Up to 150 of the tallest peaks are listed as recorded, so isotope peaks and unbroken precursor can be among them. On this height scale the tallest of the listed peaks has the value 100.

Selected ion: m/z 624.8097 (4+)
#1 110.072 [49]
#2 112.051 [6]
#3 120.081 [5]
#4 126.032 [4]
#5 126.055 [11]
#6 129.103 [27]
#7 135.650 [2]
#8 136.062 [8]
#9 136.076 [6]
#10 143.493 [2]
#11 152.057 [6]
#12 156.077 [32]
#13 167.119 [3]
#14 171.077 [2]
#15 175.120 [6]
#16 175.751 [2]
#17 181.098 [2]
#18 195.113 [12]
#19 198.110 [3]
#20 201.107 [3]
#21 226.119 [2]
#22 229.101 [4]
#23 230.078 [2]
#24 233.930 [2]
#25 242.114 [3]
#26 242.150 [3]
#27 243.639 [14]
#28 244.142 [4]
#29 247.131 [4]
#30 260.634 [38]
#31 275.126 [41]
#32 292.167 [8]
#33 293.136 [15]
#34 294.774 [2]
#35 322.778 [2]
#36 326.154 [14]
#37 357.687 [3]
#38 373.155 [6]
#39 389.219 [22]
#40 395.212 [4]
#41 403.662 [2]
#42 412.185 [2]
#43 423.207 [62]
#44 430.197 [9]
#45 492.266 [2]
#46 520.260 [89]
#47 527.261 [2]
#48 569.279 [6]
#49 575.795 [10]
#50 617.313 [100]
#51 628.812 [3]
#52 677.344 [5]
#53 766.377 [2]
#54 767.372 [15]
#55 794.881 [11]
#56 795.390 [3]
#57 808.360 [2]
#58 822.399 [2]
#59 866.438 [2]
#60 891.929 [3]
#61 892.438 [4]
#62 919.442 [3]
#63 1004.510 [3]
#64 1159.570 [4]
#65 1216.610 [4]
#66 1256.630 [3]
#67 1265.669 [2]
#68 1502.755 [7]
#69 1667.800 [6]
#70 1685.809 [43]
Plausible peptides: {"MPPPPPPPPGPPPPPVPS[+79.9663]GPPGNNK": "very likely"}
Error: +1.0 ppm
Matched intensity: 53%
Cleavages seen: 9 of 24
Protein: WH2 domain-containing protein (A0A913Y2D7)
Residues: 1-25
Taxon: Exaiptasia diaphana
Measured neutral mass: 2495.210 Da
Residues the ladder does not order: M1-P2, P11-K25
Fragment annotation: 129.103 = y_1-H2O, 167.119 = internal PP-CO, 195.113 = internal PP, 201.107 = a_2, 229.101 = b_2, 292.167 = internal PPP, 326.154 = b_3, 389.219 = internal PPPP, 395.212 = a_4, 423.207 = b_4, 492.266 = a_5, 520.260 = b_5, 617.313 = b_6, 766.377 = y_15 2+, 794.881 = y_16 2+, 795.390 = y_16 2+ iso1, 891.929 = y_18 2+, 892.438 = y_18 2+ iso1, 1667.800 = y_17-H2O, 1685.809 = y_17

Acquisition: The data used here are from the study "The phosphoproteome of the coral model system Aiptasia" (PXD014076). The sample under study is from Exaiptasia diaphana. Conditions of this sample: material: whole anemones; extract: TiO2 phosphopeptide enrichment after high pH fractionation. The enzyme used for digestion was trypsin. Where isotope peaks gave a fragment's charge, it was converted to its singly charged m/z.